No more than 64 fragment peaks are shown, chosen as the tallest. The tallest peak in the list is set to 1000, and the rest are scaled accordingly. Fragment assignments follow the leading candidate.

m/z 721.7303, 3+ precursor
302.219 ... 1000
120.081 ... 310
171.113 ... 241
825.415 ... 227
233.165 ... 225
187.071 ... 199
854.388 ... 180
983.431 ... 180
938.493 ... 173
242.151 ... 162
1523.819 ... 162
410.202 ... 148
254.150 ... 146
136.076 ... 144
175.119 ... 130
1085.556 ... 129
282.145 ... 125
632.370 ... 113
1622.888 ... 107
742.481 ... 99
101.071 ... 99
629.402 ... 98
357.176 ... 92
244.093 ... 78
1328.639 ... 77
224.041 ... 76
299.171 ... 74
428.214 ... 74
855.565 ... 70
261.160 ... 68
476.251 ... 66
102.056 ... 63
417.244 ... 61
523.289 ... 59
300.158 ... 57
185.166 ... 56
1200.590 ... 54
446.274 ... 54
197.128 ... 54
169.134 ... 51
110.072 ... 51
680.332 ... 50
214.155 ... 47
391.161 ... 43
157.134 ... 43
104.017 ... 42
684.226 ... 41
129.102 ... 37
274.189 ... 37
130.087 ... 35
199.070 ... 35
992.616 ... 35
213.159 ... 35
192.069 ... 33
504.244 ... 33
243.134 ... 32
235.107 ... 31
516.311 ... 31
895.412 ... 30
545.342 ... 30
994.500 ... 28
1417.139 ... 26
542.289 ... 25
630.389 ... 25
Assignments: no assignments
Sequence: no confident match

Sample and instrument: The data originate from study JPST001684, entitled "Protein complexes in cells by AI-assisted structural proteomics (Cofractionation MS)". The sample was prepared from Bacillus subtilis subsp. subtilis str. 168. Recorded for this sample: strain: 168. The protease here was trypsin. Spectra from Q Exactive.